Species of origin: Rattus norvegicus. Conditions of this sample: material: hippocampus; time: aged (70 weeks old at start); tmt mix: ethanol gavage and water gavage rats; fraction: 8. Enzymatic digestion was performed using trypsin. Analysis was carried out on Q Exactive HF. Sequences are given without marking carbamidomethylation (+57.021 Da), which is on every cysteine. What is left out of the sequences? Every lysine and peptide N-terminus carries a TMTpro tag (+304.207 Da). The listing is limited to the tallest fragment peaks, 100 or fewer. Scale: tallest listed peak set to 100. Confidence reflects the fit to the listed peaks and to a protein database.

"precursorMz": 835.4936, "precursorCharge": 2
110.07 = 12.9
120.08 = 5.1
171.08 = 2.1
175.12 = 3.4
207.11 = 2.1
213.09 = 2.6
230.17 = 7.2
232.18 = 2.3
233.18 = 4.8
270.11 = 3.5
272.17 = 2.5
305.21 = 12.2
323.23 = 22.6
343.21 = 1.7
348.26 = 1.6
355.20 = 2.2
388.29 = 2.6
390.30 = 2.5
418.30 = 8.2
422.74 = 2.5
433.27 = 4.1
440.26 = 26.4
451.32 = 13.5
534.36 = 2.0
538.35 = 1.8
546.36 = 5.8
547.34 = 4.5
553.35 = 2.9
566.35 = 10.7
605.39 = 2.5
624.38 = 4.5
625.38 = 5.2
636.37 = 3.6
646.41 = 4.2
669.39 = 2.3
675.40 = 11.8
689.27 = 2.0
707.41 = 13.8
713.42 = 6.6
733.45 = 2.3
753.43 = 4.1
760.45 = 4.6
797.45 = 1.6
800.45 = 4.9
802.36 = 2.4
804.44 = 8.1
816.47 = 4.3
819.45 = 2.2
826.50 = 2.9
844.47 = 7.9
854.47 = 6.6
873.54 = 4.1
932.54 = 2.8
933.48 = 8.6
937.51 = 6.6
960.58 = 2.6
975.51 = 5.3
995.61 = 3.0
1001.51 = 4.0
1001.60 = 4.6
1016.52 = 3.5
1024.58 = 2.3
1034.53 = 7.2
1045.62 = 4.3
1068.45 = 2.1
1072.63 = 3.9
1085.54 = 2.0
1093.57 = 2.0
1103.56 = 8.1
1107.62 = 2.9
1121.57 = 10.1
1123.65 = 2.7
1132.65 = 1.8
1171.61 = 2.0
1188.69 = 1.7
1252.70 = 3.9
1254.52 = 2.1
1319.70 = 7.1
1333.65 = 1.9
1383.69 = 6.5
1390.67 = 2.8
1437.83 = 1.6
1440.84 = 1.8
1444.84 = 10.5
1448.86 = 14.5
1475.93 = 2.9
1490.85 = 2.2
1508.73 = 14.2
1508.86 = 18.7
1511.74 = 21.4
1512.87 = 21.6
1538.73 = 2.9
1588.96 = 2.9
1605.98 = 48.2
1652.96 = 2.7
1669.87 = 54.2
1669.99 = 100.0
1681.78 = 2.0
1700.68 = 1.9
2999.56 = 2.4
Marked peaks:
451.32: y1
669.39: y3
797.45: y4
1024.58: y6
1123.65: y7
418.30: b1
547.34: b2
646.41: b3
760.45: b4
873.54: b5
1001.60: b6
1072.63: b7
534.36: y2-CH4SO
605.39: y3-CH4SO
733.45: y4-CH4SO
960.58: y6-CH4SO
1188.69: y8-CH4SO
390.30: a1
305.21: whole tag
Interpretation: LEVNLQAM(ox)K, probability 90%
Modified residues: oxidation on M8 | Chemical formula: C61[13C]14H130N14[15N]4O21S | Calculated monoisotopic mass: 1668.9730 Da | Intensity explained: 11% | Cleavages seen: 8 of 8 | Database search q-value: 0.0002 | Protein match: Myosin-9 (Myh9, Q62812) | Residues: 1559-1567 | Species: Rattus norvegicus | Observed mass: 1668.973 Da | Order not fixed by the main ion series: none
Probable co-eluting peptide: QLEEETSPDGIM(ox)TEALPPAR, 3+, precursor 835.42. Ions: y1 175.12, y3 343.21, y4 440.26, b2 546.36, y5 553.35, y6 624.38, b3 675.40, y7 753.43, b4 804.44, y8 854.47, b5 933.48, y9 1001.51, b6 1034.53, b7 1121.57, b9 1333.65, y13 1383.69, b10 1390.67